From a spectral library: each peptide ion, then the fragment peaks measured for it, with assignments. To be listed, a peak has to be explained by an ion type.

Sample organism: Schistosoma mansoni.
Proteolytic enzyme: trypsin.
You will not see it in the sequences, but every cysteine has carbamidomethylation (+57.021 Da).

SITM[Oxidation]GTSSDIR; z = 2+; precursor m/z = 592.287
```
#1 (86.097) 100 [imm L/I]
#2 (173.128) 53 [a2]
#3 (175.119) 30 [y1]
#4 (201.123) 21 [b2]
#5 (288.202) 53 [y2]
#6 (577.293) 8 [y5]
#7 (678.337) 10 [y6]
#8 (735.362) 40 [y7]
#9 (818.400) 12 [y8-CH4SO]
#10 (919.441) 17 [y9-CH4SO]
```
ID confidence: secure

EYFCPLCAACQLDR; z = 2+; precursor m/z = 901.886
```
#1 (133.043) 9 [imm C(cam)]
#2 (136.076) 11 [imm Y]
#3 (175.119) 21 [y1]
#4 (183.149) 9 [int(PL-CO)]
#5 (211.144) 4 [int(PL)]
#6 (232.074) 2 [int(CA)]
#7 (265.117) 29 [a2]
#8 (275.102) 5 [b2-H2O]
#9 (289.095) 2 [int(CQ)]
#10 (290.145) 3 [y2]
#11 (293.112) 22 [b2]
#12 (303.112) 2 [int(CAA)]
#13 (308.105) 4 [int(FC)]
#14 (371.174) 13 [int(CPL)]
#15 (403.230) 2 [y3]
#16 (422.170) 5 [b3-H2O]
#17 (440.185) 4 [b3]
#18 (442.214) 4 [int(PLCA)]
#19 (513.252) 3 [int(PLCAA)]
#20 (531.287) 3 [y4]
#21 (673.285) 4 [y11-H2O^2]
#22 (691.317) 10 [y5]
#23 (762.354) 15 [y6]
#24 (833.394) 19 [y7]
#25 (976.397) 2 [y8-NH3]
#26 (993.422) 31 [y8]
#27 (1106.500) 7 [y9]
#28 (1203.561) 100 [y10]
#29 (1363.593) 16 [y11]
#30 (1510.660) 3 [y12]
```
ID confidence: secure

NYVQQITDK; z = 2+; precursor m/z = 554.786
```
#1 (84.045) 38 [imm Q-NH3]
#2 (84.081) 41 [imm K-NH3]
#3 (86.097) 100 [imm L/I]
#4 (88.040) 16 [imm D]
#5 (101.071) 15 [imm Q]
#6 (129.102) 51 [y1-H2O]
#7 (130.086) 24 [y1-NH3]
#8 (136.076) 48 [imm Y]
#9 (147.113) 37 [y1]
#10 (250.118) 24 [a2]
#11 (262.139) 5 [y2]
#12 (278.113) 5 [b2]
#13 (363.186) 7 [y3]
#14 (476.274) 4 [y4]
#15 (715.362) 6 [y6-NH3]
#16 (732.393) 4 [y6]
#17 (831.459) 5 [y7]
```
ID confidence: secure

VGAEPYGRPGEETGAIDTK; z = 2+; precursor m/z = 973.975
```
#1 (136.073) 8 [imm Y]
#2 (147.112) 41 [y1]
#3 (157.097) 28 [b2]
#4 (228.134) 32 [b3]
#5 (248.160) 100 [y2]
#6 (363.187) 45 [y3]
#7 (830.411) 12 [b8]
#8 (851.412) 10 [y16-H2O^2]
#9 (1117.531) 10 [y11]
#10 (1343.620) 52 [b13]
#11 (1443.682) 20 [a15]
#12 (1444.685) 22 [a15 isotope]
#13 (1471.665) 22 [b15]
#14 (1590.775) 40 [y15]
#15 (1699.791) 83 [b17]
```
ID confidence: secure

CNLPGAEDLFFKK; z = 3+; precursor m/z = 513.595
```
#1 (120.081) 81 [imm F]
#2 (129.102) 100 [y1-H2O]
#3 (130.086) 15 [y1-NH3]
#4 (133.043) 16 [a1]
#5 (147.113) 22 [y1]
#6 (226.118) 6 [int(PGA)]
#7 (258.054) 12 [b2-NH3]
#8 (275.081) 43 [b2]
#9 (275.208) 17 [y2]
#10 (355.162) 13 [int(PGAE)]
#11 (388.165) 21 [b3]
#12 (422.277) 23 [y3]
#13 (470.188) 25 [int(PGAED)]
#14 (542.240) 5 [b5]
#15 (569.344) 19 [y4]
#16 (682.424) 7 [y5]
#17 (797.455) 23 [y6]
#18 (926.492) 7 [y7]
#19 (997.537) 5 [y8]
#20 (1054.557) 37 [y9]
```
ID confidence: secure